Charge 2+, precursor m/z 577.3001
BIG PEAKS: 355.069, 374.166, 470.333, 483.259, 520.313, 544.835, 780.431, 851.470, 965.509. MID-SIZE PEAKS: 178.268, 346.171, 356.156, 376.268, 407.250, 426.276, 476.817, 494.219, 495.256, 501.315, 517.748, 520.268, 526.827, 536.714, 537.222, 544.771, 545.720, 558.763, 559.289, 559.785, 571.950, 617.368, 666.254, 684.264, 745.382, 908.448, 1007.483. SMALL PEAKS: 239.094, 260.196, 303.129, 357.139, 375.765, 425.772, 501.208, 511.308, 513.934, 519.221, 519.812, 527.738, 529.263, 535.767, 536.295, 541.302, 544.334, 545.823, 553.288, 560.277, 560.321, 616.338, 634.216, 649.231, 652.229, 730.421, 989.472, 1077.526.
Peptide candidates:
#1 STNAYM(+15.99)PLLK (confidence 0.99)
PTMs: oxidation on M6 | Mass error: +0.7 ppm | Bond coverage: 7 of 9 | From protein: tRNA (guanosine(18)-2'-O)-methyltransferase TARBP1 (TARBP1, Q13395) | Position in protein: 678-687
Peak labels: 260.196: y(2); 303.129: b(3); 346.171: a(4); 356.156: b(4)-H2O; 357.139: b(4)-NH3; 374.166: b(4); 470.333: y(4); 483.259: y(8)++; 519.221: b(5)-H2O; 617.368: y(5); 666.254: b(6)-H2O; 684.264: b(6); 780.431: y(6); 851.470: y(7); 965.509: y(8); 989.472: b(9)-H2O; 1007.483: b(9)

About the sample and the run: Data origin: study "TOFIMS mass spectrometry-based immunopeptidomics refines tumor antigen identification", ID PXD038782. organism=Homo sapiens. Sample details: extract: HLA ligand immunoaffinity purification; method: Orbitrap Fusion Lumos DDA. The peptides were not produced by a protease digestion step. Precursors were fragmented using CID.